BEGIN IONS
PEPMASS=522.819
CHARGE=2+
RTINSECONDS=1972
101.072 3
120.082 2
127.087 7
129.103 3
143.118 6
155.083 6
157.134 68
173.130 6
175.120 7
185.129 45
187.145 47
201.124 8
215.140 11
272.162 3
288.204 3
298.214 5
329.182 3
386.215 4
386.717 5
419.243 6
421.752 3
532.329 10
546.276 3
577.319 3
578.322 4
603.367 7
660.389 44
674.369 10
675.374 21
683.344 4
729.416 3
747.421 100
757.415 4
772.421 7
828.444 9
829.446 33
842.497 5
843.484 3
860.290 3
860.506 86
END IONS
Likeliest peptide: AILSGALMLR (99%)
Bonds covered: 8 of 9 | Order not fixed by the main ion series: A1-I2
What each peak is: 175.120 [y1], 288.204 [y2], 419.243 [y3], 532.329 [y4], 603.367 [y5], 660.389 [y6], 747.421 [y7], 860.506 [y8], 185.129 [b2], 298.214 [b3], 729.416 [y7-H2O], 842.497 [y8-H2O], 843.484 [y8-NH3], 421.752 [y8-H2O 2+], 157.134 [a2], 173.130 [int(LS-CO)], 201.124 [int(LS)], 329.182 [int(LSGA)]

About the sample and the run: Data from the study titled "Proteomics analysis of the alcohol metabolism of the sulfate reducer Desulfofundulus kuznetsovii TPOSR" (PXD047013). Sample: Desulfofundulus sp. TPOSR. Conditions of this sample: strain: TPOSR (DSM 110707); genome: GCF_011393055.1; material: cells; treatment: lactate (20 mM) as electron donor; time: mid-exponential phase. enzyme=trypsin. The instrument in this experiment was Orbitrap Exploris 480; ions were fragmented by HCD.